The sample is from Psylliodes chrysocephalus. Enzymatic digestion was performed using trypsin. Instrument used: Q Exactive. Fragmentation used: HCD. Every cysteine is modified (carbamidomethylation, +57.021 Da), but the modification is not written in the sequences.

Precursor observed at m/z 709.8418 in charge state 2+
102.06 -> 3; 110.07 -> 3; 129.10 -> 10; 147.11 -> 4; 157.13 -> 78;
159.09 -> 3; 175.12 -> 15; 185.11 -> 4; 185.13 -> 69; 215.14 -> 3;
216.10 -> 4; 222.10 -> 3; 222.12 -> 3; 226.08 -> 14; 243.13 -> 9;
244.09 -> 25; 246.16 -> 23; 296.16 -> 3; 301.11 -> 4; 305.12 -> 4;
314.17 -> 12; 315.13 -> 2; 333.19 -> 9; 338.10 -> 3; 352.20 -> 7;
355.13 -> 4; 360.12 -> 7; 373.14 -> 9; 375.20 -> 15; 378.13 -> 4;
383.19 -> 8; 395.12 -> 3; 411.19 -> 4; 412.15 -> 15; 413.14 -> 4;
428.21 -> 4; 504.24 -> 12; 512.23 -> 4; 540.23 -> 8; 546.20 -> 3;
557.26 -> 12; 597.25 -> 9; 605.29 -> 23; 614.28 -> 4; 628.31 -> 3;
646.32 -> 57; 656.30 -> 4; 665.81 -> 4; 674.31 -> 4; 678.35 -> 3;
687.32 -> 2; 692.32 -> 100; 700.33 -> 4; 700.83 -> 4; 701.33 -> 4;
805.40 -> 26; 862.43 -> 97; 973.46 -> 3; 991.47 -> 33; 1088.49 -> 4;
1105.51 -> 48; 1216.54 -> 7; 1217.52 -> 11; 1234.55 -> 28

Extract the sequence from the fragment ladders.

The precursor's neutral mass is 1417.669 Da, given m/z 709.8418 and charge 2+.

y series from the C-terminal end, starting value H2O + H+ (19.018):
y1 175.12: +156.10 = R
y2 246.16: +71.04 = A
y3 375.20: +129.04 = E
y4 504.24: +129.04 = E
y5 605.29: +101.05 = T
y6 692.32: +87.03 = S
y7 805.40: +113.08 = L/I
y8 862.43: +57.03 = G
y9 991.47: +129.04 = E
y10 1105.51: +114.04 = N
y11 1234.55: +129.04 = E
Step from the last y ion to MH+: 184.13 = a gap that may be A + L/I (this step gives no order)

b series, read from the N-terminus, starting from a proton (1.007):
b2 185.13: +184.12 = a gap that may be A + L/I (this step gives no order)
b3 314.17: +129.04 = E
b4 428.21: +114.04 = N
b5 557.26: +129.05 = E
b6 614.28: +57.02 = G

Combined: [184.12 Da]ENEGLSTEEAR. These steps give only the mass of each gap. Leu and Ile weigh the same, so both are written L.

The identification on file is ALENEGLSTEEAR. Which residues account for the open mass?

184.12 = AL (calculated 184.121)
Peptide mass: 1417.669 Da (calculated).

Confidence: very high
Assignments:
immonium E: 102.06
a2: 157.13
y1: 175.12
b2: 185.13
LE-CO internal: 215.14
EN-CO internal: 216.10
EN-H2O internal: 226.08
LE internal: 243.13
EN internal: 244.09
y2: 246.16
b3-H2O: 296.16
NEG internal: 301.11
b3: 314.17
ENE-H2O internal: 355.13
ENE internal: 373.14
y3: 375.20
b4-NH3: 411.19
b4: 428.21
y4: 504.24
b5-NH3: 540.23
b5: 557.26
b6-NH3: 597.25
y5: 605.29
b6: 614.28
y12-NH3++: 665.81
y6-H2O: 674.31
y6: 692.32
parent-NH3++: 701.33
y7: 805.40
y8: 862.43
y9-H2O: 973.46
y9: 991.47
y10-NH3: 1088.49
y10: 1105.51
y11-H2O: 1216.54
y11-NH3: 1217.52
y11: 1234.55